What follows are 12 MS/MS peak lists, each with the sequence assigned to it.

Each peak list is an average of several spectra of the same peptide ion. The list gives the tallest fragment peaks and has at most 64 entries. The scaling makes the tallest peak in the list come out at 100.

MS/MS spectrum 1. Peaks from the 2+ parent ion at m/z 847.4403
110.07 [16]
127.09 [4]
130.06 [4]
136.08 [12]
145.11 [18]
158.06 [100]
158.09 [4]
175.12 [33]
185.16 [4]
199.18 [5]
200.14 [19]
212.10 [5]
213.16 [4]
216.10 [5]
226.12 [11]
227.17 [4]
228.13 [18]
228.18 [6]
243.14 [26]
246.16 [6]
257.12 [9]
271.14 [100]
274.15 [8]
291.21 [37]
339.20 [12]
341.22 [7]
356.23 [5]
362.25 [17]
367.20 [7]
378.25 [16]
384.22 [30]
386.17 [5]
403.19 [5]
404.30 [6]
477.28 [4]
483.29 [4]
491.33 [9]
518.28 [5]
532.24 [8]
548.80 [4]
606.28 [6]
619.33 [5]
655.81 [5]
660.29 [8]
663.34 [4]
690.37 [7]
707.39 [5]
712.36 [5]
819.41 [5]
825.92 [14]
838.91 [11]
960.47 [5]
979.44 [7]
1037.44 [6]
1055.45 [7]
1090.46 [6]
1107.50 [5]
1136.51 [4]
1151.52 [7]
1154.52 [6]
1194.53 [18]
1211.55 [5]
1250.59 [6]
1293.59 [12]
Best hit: (+144.10)-EEEQTAEEILSK(+144.10)
Estimated confidence: 90%
Other contenders: none found
Interpreted peaks: 291.21 y1 | 378.25 y2 | 491.33 y3 | 274.15 b1 | 403.19 b2 | 532.24 b3 | 660.29 b4 | 1090.46 b8 | 246.16 a1 | 145.11 intact tag

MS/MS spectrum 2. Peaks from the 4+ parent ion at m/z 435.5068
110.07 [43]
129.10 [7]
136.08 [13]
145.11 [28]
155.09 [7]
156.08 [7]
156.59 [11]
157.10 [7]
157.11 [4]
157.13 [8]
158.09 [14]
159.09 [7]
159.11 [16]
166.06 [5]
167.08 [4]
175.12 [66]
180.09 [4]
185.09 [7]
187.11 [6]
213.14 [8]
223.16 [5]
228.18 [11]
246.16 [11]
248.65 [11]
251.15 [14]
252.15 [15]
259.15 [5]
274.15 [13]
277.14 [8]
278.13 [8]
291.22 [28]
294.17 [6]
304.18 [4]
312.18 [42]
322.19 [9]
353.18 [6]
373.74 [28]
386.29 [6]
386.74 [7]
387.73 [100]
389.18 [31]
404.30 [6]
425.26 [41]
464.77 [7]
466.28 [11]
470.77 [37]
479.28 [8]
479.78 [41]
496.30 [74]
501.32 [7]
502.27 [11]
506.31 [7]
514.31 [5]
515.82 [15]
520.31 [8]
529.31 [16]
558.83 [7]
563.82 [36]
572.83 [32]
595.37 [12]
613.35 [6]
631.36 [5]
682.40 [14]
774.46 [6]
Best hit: (+144.10)-EDLK(+144.10)PSVSVALHR
Estimated confidence: 99%
Other contenders: none found
Interpreted peaks: 175.12 y1 | 312.18 y2 | 156.59 y2²⁺ | 425.26 y3 | 213.14 y3²⁺ | 496.30 y4 | 248.65 y4²⁺ | 595.37 y5 | 682.40 y6 | 274.15 b1 | 389.18 b2 | 502.27 b3 | 774.46 b4 | 387.73 b4²⁺ | 479.78 b6²⁺ | 529.31 b7²⁺ | 572.83 b8²⁺ | 157.11 y1-H2O | 158.09 y1-NH3 | 294.17 y2-H2O | 479.28 y4-NH3 | 470.77 b6-H2O²⁺ | 520.31 b7-H2O²⁺ | 563.82 b8-H2O²⁺ | 613.35 b9-H2O²⁺ | 246.16 a1 | 157.10 int(PS-CO) | 159.11 int(SV-CO) | 167.08 int(PS-H2O) | 185.09 int(PS) | 187.11 int(SV) | 223.16 int(LH-CO) | 251.15 int(LH) | 322.19 int(ALH) | 386.29 int(LK(+144.10)) | 501.32 int(DLK(+144.10)) | 110.07 immonium H | 145.11 intact tag

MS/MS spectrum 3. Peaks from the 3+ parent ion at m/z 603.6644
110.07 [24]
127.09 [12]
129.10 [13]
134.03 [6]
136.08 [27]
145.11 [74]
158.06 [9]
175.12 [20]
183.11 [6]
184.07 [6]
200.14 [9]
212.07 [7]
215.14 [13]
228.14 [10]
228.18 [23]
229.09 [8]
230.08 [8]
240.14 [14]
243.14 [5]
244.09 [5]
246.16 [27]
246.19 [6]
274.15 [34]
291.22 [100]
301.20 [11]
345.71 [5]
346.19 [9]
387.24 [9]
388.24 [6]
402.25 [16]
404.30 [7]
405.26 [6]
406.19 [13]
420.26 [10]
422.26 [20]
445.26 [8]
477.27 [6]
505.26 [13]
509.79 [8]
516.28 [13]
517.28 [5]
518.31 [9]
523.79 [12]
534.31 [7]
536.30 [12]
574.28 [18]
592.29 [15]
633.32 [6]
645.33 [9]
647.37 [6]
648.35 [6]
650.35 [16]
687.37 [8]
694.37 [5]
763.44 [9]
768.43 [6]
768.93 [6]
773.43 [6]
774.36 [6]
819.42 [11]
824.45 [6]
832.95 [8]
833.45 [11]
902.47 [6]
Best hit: (+144.10)-ELEEEK(+144.10)LNNMK(+144.10)
Estimated confidence: 99%
Other contenders: none found
Interpreted peaks: 291.22 y1 | 422.26 y2 | 536.30 y3 | 650.35 y4 | 763.44 y5 | 518.31 y6²⁺ | 647.37 y8²⁺ | 768.43 y10²⁺ | 274.15 b1 | 387.24 b2 | 516.28 b3 | 645.33 b4 | 523.79 b6²⁺ | 694.37 b9²⁺ | 633.32 y4-NH3 | 246.16 a1 | 145.11 intact tag | 517.28 b3 isotope | 768.93 y10²⁺ isotope

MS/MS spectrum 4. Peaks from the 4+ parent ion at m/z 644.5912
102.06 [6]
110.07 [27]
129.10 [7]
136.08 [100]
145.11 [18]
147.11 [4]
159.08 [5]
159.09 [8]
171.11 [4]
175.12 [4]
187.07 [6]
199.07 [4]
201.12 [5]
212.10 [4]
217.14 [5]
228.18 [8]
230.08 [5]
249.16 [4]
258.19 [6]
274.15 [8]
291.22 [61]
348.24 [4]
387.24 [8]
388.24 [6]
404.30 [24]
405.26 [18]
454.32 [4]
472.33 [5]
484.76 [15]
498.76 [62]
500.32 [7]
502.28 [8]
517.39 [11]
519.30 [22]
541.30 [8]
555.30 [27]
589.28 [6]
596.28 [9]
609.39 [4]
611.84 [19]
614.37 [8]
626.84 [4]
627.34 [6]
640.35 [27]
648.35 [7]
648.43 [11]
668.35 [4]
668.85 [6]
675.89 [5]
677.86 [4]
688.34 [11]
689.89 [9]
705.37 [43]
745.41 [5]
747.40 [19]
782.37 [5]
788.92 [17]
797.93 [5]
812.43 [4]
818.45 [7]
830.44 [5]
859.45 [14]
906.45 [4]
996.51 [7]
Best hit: (+144.10)-EIINMNHILGVDTYLGENNK(+144.10)
Estimated confidence: 99%
Other contenders: none found
Protein: Ubiquitin carboxyl-terminal hydrolase UCH54 (UCH54, Q8IIJ6)
Interpreted peaks: 291.22 y1 | 405.26 y2 | 519.30 y3 | 648.35 y4 | 705.37 y5 | 818.45 y6 | 274.15 b1 | 387.24 b2 | 500.32 b3 | 614.37 b4 | 745.41 b5 | 859.45 b6 | 996.51 b7 | 498.76 b7²⁺ | 555.30 b8²⁺ | 611.84 b9²⁺ | 640.35 b10²⁺ | 689.89 b11²⁺ | 747.40 b12²⁺ | 797.93 b13²⁺ | 388.24 y2-NH3 | 502.28 y3-NH3 | 688.34 y5-NH3 | 788.92 b13-H2O²⁺ | 472.33 a3 | 159.08 int(GE-CO) | 171.11 int(LG) | 187.07 int(GE) | 102.06 immonium E | 110.07 immonium H | 136.08 immonium Y | 145.11 intact tag

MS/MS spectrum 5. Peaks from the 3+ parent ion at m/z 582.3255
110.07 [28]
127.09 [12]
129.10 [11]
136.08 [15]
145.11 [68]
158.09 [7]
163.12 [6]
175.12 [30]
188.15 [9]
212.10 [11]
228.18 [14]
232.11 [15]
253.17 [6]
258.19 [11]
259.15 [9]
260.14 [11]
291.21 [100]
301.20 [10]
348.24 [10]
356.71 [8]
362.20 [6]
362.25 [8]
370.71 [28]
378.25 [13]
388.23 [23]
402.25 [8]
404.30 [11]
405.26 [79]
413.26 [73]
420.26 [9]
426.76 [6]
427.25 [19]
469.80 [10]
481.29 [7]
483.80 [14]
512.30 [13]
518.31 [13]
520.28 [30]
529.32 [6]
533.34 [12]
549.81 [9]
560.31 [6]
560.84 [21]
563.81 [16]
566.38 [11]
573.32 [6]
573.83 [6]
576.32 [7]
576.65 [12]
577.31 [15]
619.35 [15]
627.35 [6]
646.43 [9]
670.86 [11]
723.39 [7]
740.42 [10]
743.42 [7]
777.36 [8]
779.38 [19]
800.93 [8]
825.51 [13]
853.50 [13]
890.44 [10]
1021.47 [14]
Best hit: (+144.10)-DLRPNIIC(+57.02)VDNK(+144.10)
Estimated confidence: 99%
Other contenders: none found
Interpreted peaks: 291.21 y1 | 405.26 y2 | 520.28 y3 | 619.35 y4 | 779.38 y5 | 743.42 y11²⁺ | 260.14 b1 | 529.32 b3 | 740.42 b5 | 370.71 b5²⁺ | 853.50 b6 | 427.25 b6²⁺ | 483.80 b7²⁺ | 563.81 b8²⁺ | 670.86 b10²⁺ | 388.23 y2-NH3 | 512.30 b3-NH3 | 723.39 b5-NH3 | 362.20 b5-NH3²⁺ | 825.51 a6 | 576.32 parent-H2O³⁺ | 576.65 parent-NH3³⁺ | 212.10 int(PN) | 481.29 int(LRPN) | 145.11 intact tag

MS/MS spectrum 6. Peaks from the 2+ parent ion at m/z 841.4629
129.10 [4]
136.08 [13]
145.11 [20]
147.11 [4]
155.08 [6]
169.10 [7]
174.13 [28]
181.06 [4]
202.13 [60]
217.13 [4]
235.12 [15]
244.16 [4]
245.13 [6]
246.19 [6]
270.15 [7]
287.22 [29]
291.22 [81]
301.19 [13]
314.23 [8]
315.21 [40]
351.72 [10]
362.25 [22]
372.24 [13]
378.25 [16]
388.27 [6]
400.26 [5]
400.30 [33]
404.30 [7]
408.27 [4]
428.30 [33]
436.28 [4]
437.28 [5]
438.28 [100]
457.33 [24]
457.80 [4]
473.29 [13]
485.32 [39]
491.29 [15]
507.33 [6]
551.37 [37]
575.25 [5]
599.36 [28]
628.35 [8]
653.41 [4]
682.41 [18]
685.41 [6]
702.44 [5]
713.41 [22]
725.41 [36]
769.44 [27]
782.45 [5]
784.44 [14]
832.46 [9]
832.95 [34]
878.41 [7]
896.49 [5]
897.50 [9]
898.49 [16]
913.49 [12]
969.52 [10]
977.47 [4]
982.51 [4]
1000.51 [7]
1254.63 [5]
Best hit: (+144.10)-GIIGNNAESMIFK(+144.10)
Estimated confidence: 99%
Other contenders: none found
Interpreted peaks: 291.22 y1 | 438.28 y2 | 551.37 y3 | 682.41 y4 | 769.44 y5 | 898.49 y6 | 969.52 y7 | 1254.63 y10 | 202.13 b1 | 315.21 b2 | 428.30 b3 | 485.32 b4 | 599.36 b5 | 713.41 b6 | 784.44 b7 | 913.49 b8 | 1000.51 b9 | 982.51 b9-H2O | 174.13 a1 | 287.22 a2 | 400.30 a3 | 457.33 a4 | 685.41 a6 | 832.46 parent-H2O²⁺ | 832.95 parent-NH3²⁺ | 217.13 int(MI-CO) | 245.13 int(MI) | 145.11 intact tag

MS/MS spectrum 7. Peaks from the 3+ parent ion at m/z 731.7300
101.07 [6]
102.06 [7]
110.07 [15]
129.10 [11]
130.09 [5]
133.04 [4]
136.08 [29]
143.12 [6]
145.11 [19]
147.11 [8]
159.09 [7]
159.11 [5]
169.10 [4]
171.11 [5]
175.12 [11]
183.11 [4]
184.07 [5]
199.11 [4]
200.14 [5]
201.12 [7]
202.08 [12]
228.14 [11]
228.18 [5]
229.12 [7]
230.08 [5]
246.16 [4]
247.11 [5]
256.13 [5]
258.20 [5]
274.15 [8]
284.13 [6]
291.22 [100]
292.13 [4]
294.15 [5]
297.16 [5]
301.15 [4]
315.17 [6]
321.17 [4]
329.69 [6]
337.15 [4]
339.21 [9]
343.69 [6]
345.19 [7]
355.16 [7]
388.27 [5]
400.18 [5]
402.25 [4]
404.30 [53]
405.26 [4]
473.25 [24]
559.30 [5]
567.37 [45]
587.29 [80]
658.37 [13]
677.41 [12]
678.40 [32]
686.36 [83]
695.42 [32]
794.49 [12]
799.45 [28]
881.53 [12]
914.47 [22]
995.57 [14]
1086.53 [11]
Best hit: (+144.10)-EAQNVIDNGLNSVQYLK(+144.10)
Estimated confidence: 99%
Other contenders: none found
Interpreted peaks: 291.22 y1 | 404.30 y2 | 567.37 y3 | 695.42 y4 | 794.49 y5 | 881.53 y6 | 995.57 y7 | 274.15 b1 | 345.19 b2 | 473.25 b3 | 587.29 b4 | 686.36 b5 | 799.45 b6 | 914.47 b7 | 677.41 y4-H2O | 678.40 y4-NH3 | 246.16 a1 | 559.30 a4 | 658.37 a5 | 143.12 int(GL-CO) | 171.11 int(GL) | 184.07 int(NS-H2O) | 200.14 int(LN-CO) | 201.12 int(ID-CO) | 202.08 int(NS) | 228.14 int(LN) | 229.12 int(ID) | 230.08 int(DN) | 292.13 int(QY) | 297.16 int(LNS-H2O) | 301.15 int(NSV) | 315.17 int(LNS) | 400.18 int(IDNG) | 101.07 immonium Q | 102.06 immonium E | 136.08 immonium Y | 145.11 intact tag

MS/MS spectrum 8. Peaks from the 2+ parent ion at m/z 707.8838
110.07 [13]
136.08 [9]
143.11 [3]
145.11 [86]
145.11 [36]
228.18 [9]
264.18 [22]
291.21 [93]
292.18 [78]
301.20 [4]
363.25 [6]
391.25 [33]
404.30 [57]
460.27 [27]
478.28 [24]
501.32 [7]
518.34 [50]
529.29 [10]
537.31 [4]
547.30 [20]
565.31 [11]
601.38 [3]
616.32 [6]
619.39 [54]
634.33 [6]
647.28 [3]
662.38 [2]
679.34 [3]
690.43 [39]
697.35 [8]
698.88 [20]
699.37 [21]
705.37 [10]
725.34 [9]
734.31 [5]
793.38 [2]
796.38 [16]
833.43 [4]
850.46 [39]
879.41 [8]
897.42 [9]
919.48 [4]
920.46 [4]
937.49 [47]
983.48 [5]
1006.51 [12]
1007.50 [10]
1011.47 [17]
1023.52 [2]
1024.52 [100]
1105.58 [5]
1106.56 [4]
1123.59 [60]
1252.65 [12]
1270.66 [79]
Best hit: (+144.10)-FVSSC(+57.02)ATNLK(+144.10)
Estimated confidence: 99%
Other contenders: none found
Protein: Myosin-A (MyoA, Q8IDR3)
Interpreted peaks: 291.21 y1 | 404.30 y2 | 518.34 y3 | 619.39 y4 | 690.43 y5 | 850.46 y6 | 937.49 y7 | 1024.52 y8 | 1123.59 y9 | 292.18 b1 | 391.25 b2 | 478.28 b3 | 565.31 b4 | 725.34 b5 | 796.38 b6 | 897.42 b7 | 1011.47 b8 | 501.32 y3-NH3 | 601.38 y4-H2O | 833.43 y6-NH3 | 919.48 y7-H2O | 920.46 y7-NH3 | 1006.51 y8-H2O | 1007.50 y8-NH3 | 1105.58 y9-H2O | 460.27 b3-H2O | 547.30 b4-H2O | 879.41 b7-H2O | 264.18 a1 | 363.25 a2 | 537.31 a4 | 697.35 a5 | 983.48 a8 | 698.88 parent-H2O²⁺ | 699.37 parent-NH3²⁺ | 145.11 intact tag

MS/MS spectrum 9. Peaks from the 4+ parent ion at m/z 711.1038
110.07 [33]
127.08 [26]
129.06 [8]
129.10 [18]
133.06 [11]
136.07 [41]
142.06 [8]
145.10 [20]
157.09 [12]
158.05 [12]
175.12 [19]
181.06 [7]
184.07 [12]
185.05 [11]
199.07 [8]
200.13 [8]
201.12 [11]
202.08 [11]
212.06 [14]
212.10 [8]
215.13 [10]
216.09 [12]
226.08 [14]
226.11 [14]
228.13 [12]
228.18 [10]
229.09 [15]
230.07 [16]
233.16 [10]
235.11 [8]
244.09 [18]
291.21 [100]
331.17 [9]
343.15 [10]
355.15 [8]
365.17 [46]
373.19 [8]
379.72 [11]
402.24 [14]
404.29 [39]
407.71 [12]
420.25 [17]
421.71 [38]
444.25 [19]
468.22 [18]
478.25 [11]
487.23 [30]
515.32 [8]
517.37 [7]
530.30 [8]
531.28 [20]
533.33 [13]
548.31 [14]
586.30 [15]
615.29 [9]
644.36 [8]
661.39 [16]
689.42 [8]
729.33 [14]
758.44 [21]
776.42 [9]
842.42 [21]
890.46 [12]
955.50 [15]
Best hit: (+144.10)-DAHFNLLYENENSFLNDIQEK(+144.10)
Estimated confidence: 99%
Other contenders: none found
Interpreted peaks: 291.21 y1 | 420.25 y2 | 548.31 y3 | 661.39 y4 | 776.42 y5 | 890.46 y6 | 331.17 b2 | 468.22 b3 | 615.29 b4 | 729.33 b5 | 365.17 b5²⁺ | 842.42 b6 | 421.71 b6²⁺ | 955.50 b7 | 478.25 b7²⁺ | 402.24 y2-H2O | 530.30 y3-H2O | 531.28 y3-NH3 | 644.36 y4-NH3 | 184.07 int(NS-H2O) | 200.13 int(NL-CO) | 202.08 int(NS) | 216.09 int(EN-CO) | 226.08 int(EN-H2O) | 228.13 int(NL) | 230.07 int(ND) | 244.09 int(EN) | 343.15 int(LND) | 110.07 immonium H | 136.07 immonium Y | 145.10 intact tag

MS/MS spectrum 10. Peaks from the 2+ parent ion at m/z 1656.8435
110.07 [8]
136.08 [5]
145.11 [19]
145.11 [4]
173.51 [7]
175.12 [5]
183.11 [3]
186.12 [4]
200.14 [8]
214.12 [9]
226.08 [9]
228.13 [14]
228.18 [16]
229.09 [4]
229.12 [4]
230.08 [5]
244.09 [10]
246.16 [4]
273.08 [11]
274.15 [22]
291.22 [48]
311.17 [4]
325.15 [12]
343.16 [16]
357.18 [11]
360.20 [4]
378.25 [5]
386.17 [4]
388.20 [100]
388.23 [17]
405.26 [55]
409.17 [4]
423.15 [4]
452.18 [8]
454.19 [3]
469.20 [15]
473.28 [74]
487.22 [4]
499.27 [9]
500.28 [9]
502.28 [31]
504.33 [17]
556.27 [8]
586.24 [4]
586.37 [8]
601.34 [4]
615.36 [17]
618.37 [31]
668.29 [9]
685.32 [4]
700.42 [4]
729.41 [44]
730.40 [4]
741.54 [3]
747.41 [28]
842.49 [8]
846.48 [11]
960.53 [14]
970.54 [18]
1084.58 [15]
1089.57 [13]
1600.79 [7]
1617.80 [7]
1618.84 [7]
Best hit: (+144.10)-ENIINLENLENVENVENVENVENVNK(+144.10)
Estimated confidence: 90%
Other contenders: none found
Interpreted peaks: 291.22 y1 | 405.26 y2 | 504.33 y3 | 618.37 y4 | 747.41 y5 | 846.48 y6 | 960.53 y7 | 1089.57 y8 | 274.15 b1 | 388.20 b2 | 970.54 b7 | 1084.58 b8 | 388.23 y2-NH3 | 601.34 y4-NH3 | 729.41 y5-H2O | 246.16 a1 | 360.20 a2 | 473.28 a3 | 186.12 int(NV-CO) | 200.14 int(NI-CO) | 214.12 int(NV) | 226.08 int(EN-H2O) | 228.13 int(NI) | 229.12 int(VE) | 244.09 int(EN) | 325.15 int(ENV-H2O) | 343.16 int(ENV) | 357.18 int(NLE) | 145.11 intact tag | 730.40 y5-H2O isotope

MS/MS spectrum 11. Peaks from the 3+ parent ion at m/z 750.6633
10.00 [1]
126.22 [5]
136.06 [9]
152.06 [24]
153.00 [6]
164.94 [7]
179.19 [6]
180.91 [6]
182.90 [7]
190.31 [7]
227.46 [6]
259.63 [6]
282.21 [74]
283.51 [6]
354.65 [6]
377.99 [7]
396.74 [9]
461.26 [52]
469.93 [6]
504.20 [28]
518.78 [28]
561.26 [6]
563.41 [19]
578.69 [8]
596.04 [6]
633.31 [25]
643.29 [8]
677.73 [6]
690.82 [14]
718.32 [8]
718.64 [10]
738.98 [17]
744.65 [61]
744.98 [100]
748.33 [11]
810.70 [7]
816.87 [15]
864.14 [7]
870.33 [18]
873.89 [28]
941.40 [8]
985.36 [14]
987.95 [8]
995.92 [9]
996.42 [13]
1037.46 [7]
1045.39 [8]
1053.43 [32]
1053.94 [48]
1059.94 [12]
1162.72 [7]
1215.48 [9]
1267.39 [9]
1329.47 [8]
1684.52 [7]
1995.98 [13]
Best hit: (+144.10)-DEDNHDDNDDENDK(+144.10)K(+144.10)
Estimated confidence: 99%
Other contenders: none found
Interpreted peaks: 563.41 y2 | 282.21 y2²⁺ | 396.74 y4²⁺ | 461.26 y5²⁺ | 518.78 y6²⁺ | 633.31 y8²⁺ | 690.82 y9²⁺ | 748.33 y10²⁺ | 816.87 y11²⁺ | 873.89 y12²⁺ | 995.92 y14²⁺ | 504.20 b3 | 870.33 b6 | 985.36 b7 | 1329.47 b10 | 744.65 parent-H2O³⁺ | 744.98 parent-NH3³⁺ | 996.42 y14²⁺ isotope

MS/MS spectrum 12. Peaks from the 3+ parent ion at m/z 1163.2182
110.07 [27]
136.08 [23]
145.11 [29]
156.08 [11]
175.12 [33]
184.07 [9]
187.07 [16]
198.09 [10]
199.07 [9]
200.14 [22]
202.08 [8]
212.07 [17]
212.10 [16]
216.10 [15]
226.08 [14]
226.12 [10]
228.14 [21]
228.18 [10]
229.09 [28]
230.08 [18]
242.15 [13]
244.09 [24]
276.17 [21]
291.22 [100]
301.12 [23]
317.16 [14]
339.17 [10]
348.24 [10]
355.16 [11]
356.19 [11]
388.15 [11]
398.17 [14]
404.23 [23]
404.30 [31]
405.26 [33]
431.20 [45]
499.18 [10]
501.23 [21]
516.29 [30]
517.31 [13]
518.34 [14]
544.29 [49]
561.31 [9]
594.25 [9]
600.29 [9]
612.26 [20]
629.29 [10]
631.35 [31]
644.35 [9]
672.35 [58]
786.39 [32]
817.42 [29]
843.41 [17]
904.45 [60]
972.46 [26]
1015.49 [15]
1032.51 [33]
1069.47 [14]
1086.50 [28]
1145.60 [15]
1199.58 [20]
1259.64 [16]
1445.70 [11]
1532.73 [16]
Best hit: (+144.10)-GDNLQNGENLQSGENLQSGENLQSGENLQTR
Estimated confidence: 99%
Other contenders: none found
Protein: Protein PFF0380w (PFF0380w, C6KSS5)
Interpreted peaks: 175.12 y1 | 276.17 y2 | 404.23 y3 | 517.31 y4 | 631.35 y5 | 817.42 y7 | 904.45 y8 | 1032.51 y9 | 1145.60 y10 | 1259.64 y11 | 1445.70 y13 | 1532.73 y14 | 317.16 b2 | 431.20 b3 | 544.29 b4 | 672.35 b5 | 786.39 b6 | 843.41 b7 | 972.46 b8 | 1086.50 b9 | 1199.58 b10 | 1015.49 y9-NH3 | 1069.47 b9-NH3 | 516.29 a4 | 644.35 a5 | 187.07 int(GE) | 198.09 int(QS-H2O) | 200.14 int(NL-CO) | 202.08 int(DN-CO) | 216.10 int(QS) | 226.08 int(EN-H2O) | 228.14 int(NL) | 230.08 int(DN) | 242.15 int(LQ) | 244.09 int(EN) | 301.12 int(NGE) | 356.19 int(NLQ) | 388.15 int(SGEN) | 145.11 intact tag

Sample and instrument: This sample is of Plasmodium falciparum origin. The method of fragmentation was HCD.